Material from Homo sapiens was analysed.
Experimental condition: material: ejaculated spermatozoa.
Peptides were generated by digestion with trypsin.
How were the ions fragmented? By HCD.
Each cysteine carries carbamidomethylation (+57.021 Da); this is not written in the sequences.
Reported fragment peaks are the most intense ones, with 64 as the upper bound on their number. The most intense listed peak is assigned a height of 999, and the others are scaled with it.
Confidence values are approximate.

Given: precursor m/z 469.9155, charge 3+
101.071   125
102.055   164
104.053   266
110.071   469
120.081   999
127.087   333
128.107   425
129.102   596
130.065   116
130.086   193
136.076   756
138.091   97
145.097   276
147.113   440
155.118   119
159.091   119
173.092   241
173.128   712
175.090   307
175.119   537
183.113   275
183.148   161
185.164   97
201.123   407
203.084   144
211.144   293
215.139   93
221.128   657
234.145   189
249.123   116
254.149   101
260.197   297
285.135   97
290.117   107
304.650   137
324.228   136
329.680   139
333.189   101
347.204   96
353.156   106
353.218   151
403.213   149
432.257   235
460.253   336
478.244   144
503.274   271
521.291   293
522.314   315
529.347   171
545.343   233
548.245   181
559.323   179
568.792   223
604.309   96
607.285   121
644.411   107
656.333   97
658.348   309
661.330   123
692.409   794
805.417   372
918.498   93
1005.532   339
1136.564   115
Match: VTAMSLFHSSLSK
Reliability: 99%
Alternatives: none
Molecular formula: C62H102N16O19S
Precursor error: +1.3 ppm
Backbone bonds with an ion: 9 of 12
Protein match: Dynein axonemal heavy chain 1 (DNAH1, Q9P2D7)
Protein positions: 523-535
Taxon: Homo sapiens
Precursor neutral mass: 1406.725 Da
Residues the ladder does not order: V1-T2, S9-L11
Peak identities:
- imm M, 104.053
- imm H, 110.071
- imm F, 120.081
- y1-H2O, 129.102
- y1-NH3, 130.086
- y1, 147.113
- a2, 173.128
- b2-H2O, 183.113
- b2, 201.123
- y2, 234.145
- b3-H2O, 254.149
- internal AMS, 290.117
- y6 2+, 329.680
- y7 2+, 403.213
- y9 2+, 503.274
- y5, 521.291
- y10 2+, 568.792
- y11 2+, 604.309
- y6, 658.348
- y7, 805.417
- y8, 918.498
- y9, 1005.532
- y10, 1136.564